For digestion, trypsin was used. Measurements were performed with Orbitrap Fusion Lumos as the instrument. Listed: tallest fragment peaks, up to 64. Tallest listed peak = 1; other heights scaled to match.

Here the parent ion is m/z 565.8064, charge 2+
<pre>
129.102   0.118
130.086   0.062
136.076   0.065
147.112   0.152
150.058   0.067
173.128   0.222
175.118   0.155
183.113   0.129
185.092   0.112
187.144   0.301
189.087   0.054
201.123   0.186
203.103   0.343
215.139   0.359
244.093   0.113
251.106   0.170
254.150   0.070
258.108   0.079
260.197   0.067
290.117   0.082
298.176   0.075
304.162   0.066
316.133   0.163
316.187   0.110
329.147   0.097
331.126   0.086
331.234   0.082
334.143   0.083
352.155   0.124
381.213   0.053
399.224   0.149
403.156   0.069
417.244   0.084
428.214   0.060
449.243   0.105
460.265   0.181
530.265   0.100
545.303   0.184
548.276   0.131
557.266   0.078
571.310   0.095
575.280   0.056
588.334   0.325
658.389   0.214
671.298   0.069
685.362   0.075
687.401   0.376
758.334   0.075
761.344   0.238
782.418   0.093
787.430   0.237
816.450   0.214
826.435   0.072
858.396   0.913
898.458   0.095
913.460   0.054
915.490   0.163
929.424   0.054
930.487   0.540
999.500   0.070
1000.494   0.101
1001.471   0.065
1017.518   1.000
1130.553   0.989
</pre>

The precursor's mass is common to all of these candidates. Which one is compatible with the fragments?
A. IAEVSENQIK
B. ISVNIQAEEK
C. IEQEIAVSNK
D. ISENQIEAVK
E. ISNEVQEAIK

Answer: E (ISNEVQEAIK).

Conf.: 0.99
Marked peaks:
* 129.10 = y1-H2O
* 130.09 = y1-NH3
* 147.11 = y1
* 173.13 = a2
* 183.11 = b2-H2O
* 201.12 = b2
* 260.20 = y2
* 329.15 = int. QEA
* 331.13 = int. SNE
* 331.23 = y3
* 428.21 = int. VQEA
* 571.31 = y5-NH3
* 588.33 = y5
* 687.40 = y6
* 816.45 = y7
* 913.46 = y8-NH3
* 930.49 = y8
* 999.50 = y9-H2O
* 1000.49 = y9-NH3
* 1017.52 = y9